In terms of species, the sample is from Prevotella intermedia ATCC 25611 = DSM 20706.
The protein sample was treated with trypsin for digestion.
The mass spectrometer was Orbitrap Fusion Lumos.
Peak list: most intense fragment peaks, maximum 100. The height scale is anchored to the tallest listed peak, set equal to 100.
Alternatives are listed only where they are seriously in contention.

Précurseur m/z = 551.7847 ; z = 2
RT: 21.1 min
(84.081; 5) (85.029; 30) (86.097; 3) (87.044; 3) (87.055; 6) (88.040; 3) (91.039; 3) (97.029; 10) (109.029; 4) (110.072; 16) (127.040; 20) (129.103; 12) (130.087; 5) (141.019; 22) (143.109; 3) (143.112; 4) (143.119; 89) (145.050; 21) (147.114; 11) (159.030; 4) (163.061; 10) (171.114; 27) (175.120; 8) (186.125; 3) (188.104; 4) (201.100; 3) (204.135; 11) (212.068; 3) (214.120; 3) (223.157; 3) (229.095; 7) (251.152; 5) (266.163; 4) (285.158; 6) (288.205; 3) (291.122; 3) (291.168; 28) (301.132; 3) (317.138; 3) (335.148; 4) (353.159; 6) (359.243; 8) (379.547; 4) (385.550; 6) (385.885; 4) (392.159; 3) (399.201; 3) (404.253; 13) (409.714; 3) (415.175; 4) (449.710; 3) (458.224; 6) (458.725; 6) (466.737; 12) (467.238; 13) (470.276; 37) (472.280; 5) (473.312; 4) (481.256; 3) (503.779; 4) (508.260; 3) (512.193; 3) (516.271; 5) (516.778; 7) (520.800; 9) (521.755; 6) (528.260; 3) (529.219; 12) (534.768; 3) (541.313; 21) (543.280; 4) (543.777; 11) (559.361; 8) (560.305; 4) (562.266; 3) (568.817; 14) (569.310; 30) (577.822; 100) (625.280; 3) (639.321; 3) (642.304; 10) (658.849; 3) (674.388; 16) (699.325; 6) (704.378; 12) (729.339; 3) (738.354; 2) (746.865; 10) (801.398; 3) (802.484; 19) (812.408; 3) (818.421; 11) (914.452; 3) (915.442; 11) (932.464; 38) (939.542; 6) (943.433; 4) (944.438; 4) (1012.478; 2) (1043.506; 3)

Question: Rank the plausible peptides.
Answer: AVNNYHISGK (prob. 0.99)

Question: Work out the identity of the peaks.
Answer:
| m/z | ion |
|---|---|
| 143.119 | a2 |
| 932.464 | y8 |
| 291.168 | y3 |
| 171.114 | b2 |
| 541.313 | y5 |
| 110.072 | immonium H |
| 467.238 | y8++ isotope |
| 404.253 | y4 |
| 129.103 | y1-H2O |
| 529.219 | int NNYH |
| 704.378 | y6 |
| 466.737 | y8++ |
| 818.421 | y7 |
| 204.135 | y2 |
| 915.442 | y8-NH3 |
| 147.114 | y1 |
| 87.055 | immonium N |
| 458.224 | y8-NH3++ |
| 458.725 | y8-NH3++ isotope |
| 699.325 | b6 |
| 285.158 | b3 |
| 130.087 | y1-NH3 |
| 84.081 | immonium K-NH3 |
| 516.271 | y9++ |
| 415.175 | int NYH |
| 543.280 | p-NH3++ |
| 392.159 | int NNY |
| 801.398 | y7-NH3 |
| 528.260 | int NYHI |
| 186.125 | y2-H2O |
| 409.714 | y7++ |
| 399.201 | b4 |
| 812.408 | b7 |
| 86.097 | immonium L/I |
| 562.266 | b5 |
| 914.452 | y8-H2O |

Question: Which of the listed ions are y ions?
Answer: y1, y2, y3, y4, y5, y6, y7, y8 and y9.

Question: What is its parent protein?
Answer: Aspartate ammonia-lyase (aspA, A0A2M8TN92), residues 35 to 44; number of other genes with the same peptide: 2.